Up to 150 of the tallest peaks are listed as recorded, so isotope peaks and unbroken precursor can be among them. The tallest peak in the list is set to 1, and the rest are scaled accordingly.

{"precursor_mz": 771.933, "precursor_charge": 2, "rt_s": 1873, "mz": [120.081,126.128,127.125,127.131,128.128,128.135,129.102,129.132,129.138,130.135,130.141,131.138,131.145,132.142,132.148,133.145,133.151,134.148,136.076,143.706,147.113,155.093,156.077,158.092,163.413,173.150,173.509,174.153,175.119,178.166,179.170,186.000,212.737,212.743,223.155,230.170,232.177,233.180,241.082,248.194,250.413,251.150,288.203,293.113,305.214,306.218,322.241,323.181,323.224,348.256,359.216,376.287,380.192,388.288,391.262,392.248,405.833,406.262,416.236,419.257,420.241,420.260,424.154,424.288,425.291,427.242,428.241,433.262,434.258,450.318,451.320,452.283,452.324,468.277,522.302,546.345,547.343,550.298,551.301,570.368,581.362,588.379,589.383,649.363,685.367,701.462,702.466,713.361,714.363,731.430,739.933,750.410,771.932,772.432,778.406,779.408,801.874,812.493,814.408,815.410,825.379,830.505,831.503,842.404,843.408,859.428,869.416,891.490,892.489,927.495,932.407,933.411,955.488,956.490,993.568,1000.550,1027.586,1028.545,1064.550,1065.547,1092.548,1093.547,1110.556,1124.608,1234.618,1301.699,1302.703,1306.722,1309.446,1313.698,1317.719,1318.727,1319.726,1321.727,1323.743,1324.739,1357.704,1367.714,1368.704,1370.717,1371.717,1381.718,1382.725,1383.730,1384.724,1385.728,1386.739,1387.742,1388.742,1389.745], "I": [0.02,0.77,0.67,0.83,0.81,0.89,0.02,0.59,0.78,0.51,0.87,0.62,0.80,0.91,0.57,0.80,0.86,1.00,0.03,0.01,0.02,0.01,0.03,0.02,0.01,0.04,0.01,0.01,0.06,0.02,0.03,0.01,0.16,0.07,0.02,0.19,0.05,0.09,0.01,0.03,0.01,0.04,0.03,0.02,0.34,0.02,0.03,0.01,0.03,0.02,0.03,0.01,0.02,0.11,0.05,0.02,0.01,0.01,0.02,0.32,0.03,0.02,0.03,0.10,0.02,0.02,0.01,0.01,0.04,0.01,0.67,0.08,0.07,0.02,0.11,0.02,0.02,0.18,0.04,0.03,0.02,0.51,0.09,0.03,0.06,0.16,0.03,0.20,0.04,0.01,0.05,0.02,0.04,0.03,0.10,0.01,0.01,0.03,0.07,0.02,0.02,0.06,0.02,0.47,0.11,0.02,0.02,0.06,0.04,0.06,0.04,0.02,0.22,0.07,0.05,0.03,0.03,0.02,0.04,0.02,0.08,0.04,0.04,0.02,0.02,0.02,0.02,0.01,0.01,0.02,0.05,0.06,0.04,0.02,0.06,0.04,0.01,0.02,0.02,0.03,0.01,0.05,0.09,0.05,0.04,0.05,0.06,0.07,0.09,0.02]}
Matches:
1) [TMTpro]-NMYELHK[TMTpro] (0.99)
Modifications: a TMTpro tag on the N-terminus and a TMTpro tag on K7
Measured neutral mass: 1541.851 Da
Residues whose order the peaks leave open: none
Fragment assignments: 134.148 = tag reporter, 132.142 = tag reporter, 128.135 = tag reporter, 130.141 = tag reporter, 133.151 = tag reporter, 127.131 = tag reporter, 128.128 = tag reporter, 131.145 = tag reporter, 133.145 = tag reporter, 129.138 = tag reporter, 126.128 = tag reporter, 127.125 = tag reporter, 451.320 = y1, 131.138 = tag reporter, 129.132 = tag reporter, 132.148 = tag reporter, 130.135 = tag reporter, 588.379 = y2, 842.404 = b4, 305.214 = whole tag, 419.257 = b1, 955.488 = b5, 713.361 = b3, 550.298 = b2, 701.462 = y3, 843.408 = b4 iso1, 522.302 = a2, 589.383 = y2 iso1, 1092.548 = b6, 452.324 = y1 iso1, 956.490 = b5 iso1, 814.408 = a4, 685.367 = a3, 927.495 = a5, 830.505 = y4, 993.568 = y5, 391.262 = a1, 1064.550 = a6, 551.301 = b2 iso1, 1093.547 = b6 iso1, 771.932 = p++, 251.150 = int. LH, 714.363 = b3 iso1, 772.432 = p++ iso1, 812.493 = y4-H2O, 702.466 = y3 iso1, 570.368 = y2-H2O, 136.076 = imm(Y), 424.154 = int. MYE, 815.410 = a4 iso1, 420.260 = b1 iso1, 306.218 = whole tag iso1, 380.192 = int. ELH, 1124.608 = y6, 825.379 = b4-NH3, 1065.547 = a6 iso1, 223.155 = int. LH-CO, 293.113 = int. YE, 831.503 = y4 iso1

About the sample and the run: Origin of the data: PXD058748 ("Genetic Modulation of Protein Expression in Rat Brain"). Species: Rattus norvegicus. Experimental condition: material: whole brain. Proteins were subjected to digestion with trypsin. MS instrument: Orbitrap Fusion | fragmentation: HCD.